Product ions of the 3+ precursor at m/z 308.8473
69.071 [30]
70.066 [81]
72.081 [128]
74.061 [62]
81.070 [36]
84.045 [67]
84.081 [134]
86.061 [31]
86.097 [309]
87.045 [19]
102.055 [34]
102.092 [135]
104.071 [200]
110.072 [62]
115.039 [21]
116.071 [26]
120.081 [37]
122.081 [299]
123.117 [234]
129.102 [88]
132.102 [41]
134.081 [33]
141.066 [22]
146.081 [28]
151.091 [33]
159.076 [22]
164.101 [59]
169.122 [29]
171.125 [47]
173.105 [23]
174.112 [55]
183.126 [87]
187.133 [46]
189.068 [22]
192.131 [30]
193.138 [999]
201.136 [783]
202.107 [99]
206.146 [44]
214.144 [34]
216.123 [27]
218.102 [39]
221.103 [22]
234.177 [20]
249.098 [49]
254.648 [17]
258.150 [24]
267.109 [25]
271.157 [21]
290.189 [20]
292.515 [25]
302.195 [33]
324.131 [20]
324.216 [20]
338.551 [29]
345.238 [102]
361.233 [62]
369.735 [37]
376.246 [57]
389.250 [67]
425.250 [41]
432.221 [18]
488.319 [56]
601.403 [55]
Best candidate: GEHLVRTI (confidence 75%); else EGHLRSIL (confidence 25%)
Identified fragments (best match): 132.102: y1, 389.250: y3, 488.319: y4, 601.403: y5, 369.735: y6++, 324.131: b3, 425.250: y7-H2O++, 159.076: a2, 72.081: imm V, 74.061: imm T, 84.045: imm E-H2O, 86.097: imm L/I, 102.055: imm E, 110.072: imm H

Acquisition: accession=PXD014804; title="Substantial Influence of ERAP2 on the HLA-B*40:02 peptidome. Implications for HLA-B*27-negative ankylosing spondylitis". Taxon: Homo sapiens. The sample: strain: HMy2.C1R transfected with HLA-B*40:02; material: B lymphoblastoid cells; extract: HLA class I-bound peptides (W6/32 immunoaffinity, acid elution). Enzyme: none (no digestion step). Spectra from Q Exactive, fragmentation method HCD.